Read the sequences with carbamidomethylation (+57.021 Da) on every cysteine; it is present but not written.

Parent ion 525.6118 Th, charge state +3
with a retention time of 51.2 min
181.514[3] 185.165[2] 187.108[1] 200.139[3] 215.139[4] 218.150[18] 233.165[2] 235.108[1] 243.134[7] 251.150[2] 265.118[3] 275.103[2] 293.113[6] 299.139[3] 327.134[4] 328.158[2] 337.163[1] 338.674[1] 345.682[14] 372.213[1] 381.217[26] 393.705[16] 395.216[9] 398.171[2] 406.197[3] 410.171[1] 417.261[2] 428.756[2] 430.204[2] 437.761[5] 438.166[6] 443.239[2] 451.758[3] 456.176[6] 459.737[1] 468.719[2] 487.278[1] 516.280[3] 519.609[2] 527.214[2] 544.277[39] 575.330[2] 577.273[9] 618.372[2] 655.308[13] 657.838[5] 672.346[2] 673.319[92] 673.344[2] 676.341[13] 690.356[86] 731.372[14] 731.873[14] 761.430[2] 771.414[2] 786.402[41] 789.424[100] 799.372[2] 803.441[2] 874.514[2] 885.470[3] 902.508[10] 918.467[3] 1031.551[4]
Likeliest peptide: IFRGTDVIEYYAK (99%)
Modified residues: none
Formula: C74H111N17O21
Theoretical neutral mass: 1573.8140 Da
Explained intensity: 91%
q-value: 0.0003
Observed mass: 1573.814 Da
Order not fixed by the main ion series: G4-T5, A12-K13
Fragment annotation: y2 +AK = 218.150 | y3 +Y = 381.217 | y4 +Y = 544.277 | y5 +E = 673.319 | y5++ = 337.163 | y6 +I = 786.402 | y6++ = 393.705 | y7 +V = 885.470 | y7++ = 443.239 | y11++ = 657.838 | y12++ +F = 731.372 | b3 +IFR = 417.261 | b5 +GT = 575.330 | b6 +D = 690.356 | b6++ = 345.682 | b7 +V = 789.424 | b7++ = 395.216 | b8 +I = 902.508 | b8++ = 451.758 | b9 +E = 1031.551 | b9++ = 516.280 | y2-H2O = 200.139 | y5-H2O = 655.308 | y5-H2O++ = 328.158 | b6-H2O = 672.346 | b7-H2O = 771.414 | a2 = 233.165 | a7 = 761.430 | a8 = 874.514 | p-H2O+++ = 519.609 | IE-CO internal = 215.139 | YA internal = 235.108 | IE internal = 243.134 | EY-CO internal = 265.118 | EY-H2O internal = 275.103 | EY internal = 293.113 | YY-CO internal = 299.139 | YY internal = 327.134 | YYA internal = 398.171 | IEY internal = 406.197 | RGTD internal = 430.204 | EYY-H2O internal = 438.166 | EYY internal = 456.176 | EYYA internal = 527.214 | y12++ M+1 = 731.873

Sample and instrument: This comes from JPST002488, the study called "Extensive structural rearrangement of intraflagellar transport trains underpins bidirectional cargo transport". The biological material was derived from Chlamydomonas reinhardtii. Sample details: strain: CC-4422 (dhc1b-3, mt+); genotype: dhc1b-3 temperature-sensitive dynein-2 heavy chain mutant; material: cilia; treatment: 34 °C for 10 hours, in situ DSSO cross-linking; medium: Tris-acetate-phosphate (TAP); extract: DSSO cross-linked peptides, size exclusion chromatography fraction; fraction: SEC B12. The proteins had been digested by trypsin. The peptides were measured on Orbitrap Eclipse.